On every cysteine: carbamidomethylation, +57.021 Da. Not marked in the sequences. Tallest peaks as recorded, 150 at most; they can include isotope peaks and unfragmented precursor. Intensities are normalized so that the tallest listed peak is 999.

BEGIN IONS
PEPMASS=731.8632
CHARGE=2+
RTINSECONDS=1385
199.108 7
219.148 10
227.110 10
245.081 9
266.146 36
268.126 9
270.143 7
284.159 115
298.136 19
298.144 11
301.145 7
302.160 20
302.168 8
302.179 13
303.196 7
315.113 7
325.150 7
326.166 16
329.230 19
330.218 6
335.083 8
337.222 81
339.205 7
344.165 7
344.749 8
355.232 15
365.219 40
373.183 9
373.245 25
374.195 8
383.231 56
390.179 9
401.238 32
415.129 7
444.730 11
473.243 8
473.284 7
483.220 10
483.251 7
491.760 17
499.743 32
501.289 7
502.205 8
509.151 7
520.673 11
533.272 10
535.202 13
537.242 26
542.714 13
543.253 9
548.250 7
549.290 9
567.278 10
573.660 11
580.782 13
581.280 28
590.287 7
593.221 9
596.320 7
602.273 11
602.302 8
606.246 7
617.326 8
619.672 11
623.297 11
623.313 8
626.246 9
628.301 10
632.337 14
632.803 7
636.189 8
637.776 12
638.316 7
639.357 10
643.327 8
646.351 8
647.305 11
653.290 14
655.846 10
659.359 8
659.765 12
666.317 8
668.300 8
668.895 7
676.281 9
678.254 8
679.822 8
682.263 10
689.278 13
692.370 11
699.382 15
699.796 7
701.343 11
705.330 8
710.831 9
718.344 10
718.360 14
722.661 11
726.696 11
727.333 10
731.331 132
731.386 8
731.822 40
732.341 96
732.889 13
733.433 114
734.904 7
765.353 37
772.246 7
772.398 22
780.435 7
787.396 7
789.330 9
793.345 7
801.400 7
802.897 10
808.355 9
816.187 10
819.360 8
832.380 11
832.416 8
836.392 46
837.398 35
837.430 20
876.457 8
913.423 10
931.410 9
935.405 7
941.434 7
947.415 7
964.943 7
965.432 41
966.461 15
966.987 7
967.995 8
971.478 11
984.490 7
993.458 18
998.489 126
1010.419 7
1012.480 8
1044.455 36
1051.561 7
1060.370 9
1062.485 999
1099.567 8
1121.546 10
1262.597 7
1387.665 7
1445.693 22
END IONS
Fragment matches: 537.24 = y4; 765.35 = y6; 836.39 = y7; 965.43 = y8; 483.22 = y8^2; 1062.49 = y9; 581.28 = y10^2; 1262.60 = y11; 302.17 = b3; 401.24 = b4; 373.18 = y3-NH3; 473.24 = y4-CH4SO; 819.36 = y7-NH3; 947.42 = y8-H2O; 998.49 = y9-CH4SO; 666.32 = y12-H2O^2; 284.16 = b3-H2O; 383.23 = b4-H2O; 373.25 = a4; 837.40 = y7+i
Sequence: ISTVPEAVEM[Oxidation]QSR
Certainty: 0.99
Modified residues: oxidation on M10 | Elemental formula: C60H103N17O23S | Precursor error: -1.0 ppm | Intensity explained: 48% | Bonds covered: 7 of 12 | Organism: Escherichia coli | Observed mass: 1461.712 Da

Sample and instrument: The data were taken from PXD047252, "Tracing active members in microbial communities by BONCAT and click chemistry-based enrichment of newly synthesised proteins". The study covers Saccharomyces cerevisiae and Escherichia coli str. K-12 substr. W3110. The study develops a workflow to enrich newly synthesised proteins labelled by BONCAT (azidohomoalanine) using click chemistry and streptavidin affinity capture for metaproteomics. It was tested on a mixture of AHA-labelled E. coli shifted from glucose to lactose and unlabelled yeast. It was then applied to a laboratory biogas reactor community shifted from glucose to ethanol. Sample details: extract: newly synthesised protein eluate (amino acid-blocked streptavidin beads). The proteins underwent trypsin digestion. Instrument = Bruker Daltonics timsTOF series.